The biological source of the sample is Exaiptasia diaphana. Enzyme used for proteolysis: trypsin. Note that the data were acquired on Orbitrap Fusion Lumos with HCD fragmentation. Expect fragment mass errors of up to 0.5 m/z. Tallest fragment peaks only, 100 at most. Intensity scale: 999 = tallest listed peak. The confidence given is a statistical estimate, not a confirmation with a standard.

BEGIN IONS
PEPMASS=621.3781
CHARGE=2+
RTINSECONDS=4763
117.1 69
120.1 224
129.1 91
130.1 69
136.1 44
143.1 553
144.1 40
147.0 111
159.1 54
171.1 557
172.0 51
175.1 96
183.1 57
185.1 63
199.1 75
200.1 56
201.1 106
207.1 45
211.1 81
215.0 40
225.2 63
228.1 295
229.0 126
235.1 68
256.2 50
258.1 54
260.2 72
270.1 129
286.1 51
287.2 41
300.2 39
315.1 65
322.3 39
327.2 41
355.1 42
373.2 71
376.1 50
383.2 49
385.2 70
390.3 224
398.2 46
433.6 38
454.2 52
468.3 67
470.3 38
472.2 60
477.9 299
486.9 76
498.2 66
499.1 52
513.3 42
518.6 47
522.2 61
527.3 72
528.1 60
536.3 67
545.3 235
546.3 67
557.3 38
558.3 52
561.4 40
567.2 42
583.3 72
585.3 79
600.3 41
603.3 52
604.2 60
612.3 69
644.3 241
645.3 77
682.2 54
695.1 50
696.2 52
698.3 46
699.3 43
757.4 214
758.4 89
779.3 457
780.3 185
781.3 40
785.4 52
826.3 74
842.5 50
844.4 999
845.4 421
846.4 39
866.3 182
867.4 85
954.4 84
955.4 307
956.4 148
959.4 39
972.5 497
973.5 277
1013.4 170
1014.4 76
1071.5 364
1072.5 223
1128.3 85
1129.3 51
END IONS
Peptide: AVVQSLVD[Carbamidomethyl]LLK (confidence 90%)
Mods: carbamidomethylation on D8; Formula: C56H100N14O17; Calculated mass: 1240.7391 Da; Precursor mass error: +2.1 ppm; Explained intensity: 47%; Bonds covered: 9 of 10; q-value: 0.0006; Precursor neutral mass: 1240.742 Da; Order taken from the database: A1-V2
Explained peaks: {"143.1": "a2", "147.0": "y1", "171.1": "b2", "260.2": "y2", "270.1": "b3", "373.2": "y3", "398.2": "b4", "477.9": "y8-H2O(2+)", "545.3": "y4", "546.3": "y4 M+1", "644.3": "y5", "645.3": "y5 M+1", "757.4": "y6", "758.4": "y6 M+1", "844.4": "y7", "845.4": "y7 M+1", "954.4": "y8-H2O or a9", "972.5": "y8", "973.5": "y8 M+1", "1071.5": "y9", "1072.5": "y9 M+1"}